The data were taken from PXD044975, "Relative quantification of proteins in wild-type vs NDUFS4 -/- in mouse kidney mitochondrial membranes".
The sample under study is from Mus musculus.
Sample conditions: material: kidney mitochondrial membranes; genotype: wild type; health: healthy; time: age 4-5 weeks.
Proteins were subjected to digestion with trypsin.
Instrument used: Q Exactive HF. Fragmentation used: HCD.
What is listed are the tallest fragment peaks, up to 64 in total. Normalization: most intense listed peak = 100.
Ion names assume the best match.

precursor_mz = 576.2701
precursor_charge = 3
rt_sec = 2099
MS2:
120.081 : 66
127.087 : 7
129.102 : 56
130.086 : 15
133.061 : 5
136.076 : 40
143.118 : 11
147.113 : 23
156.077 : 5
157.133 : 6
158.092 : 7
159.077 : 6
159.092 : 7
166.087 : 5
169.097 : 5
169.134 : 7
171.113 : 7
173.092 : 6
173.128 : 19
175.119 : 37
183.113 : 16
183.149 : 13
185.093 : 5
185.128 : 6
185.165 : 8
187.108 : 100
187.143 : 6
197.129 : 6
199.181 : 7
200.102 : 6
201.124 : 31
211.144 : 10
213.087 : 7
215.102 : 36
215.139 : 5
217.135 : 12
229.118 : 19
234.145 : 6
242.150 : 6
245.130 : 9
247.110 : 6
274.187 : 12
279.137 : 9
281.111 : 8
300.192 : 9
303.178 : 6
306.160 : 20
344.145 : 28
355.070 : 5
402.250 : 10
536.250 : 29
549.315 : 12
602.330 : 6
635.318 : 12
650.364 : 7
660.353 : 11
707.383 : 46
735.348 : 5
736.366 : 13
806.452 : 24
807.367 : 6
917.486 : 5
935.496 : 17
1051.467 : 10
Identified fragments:
mz,ion
175.119,y1
306.160,y2
536.250,y4
635.318,y5
736.366,y6
1051.467,y9
807.367,y14^2+
229.118,b2
344.145,b3
158.092,y1-NH3
201.124,a2
120.081,immonium F
Sequences that fit:
* LN[+0.9840]DGFKDEATVTEMR | 98%
Chemical formula: C72H115N19O28S | Intensity explained: 29% | Cleavages seen: 9 of 14 | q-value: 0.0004 | From protein: Solute carrier family 12 member 3 (Slc12a3, P59158) | Precursor neutral mass: 1725.788 Da | Stretches of unproven order: G4-K6, D7-A9, T12-E13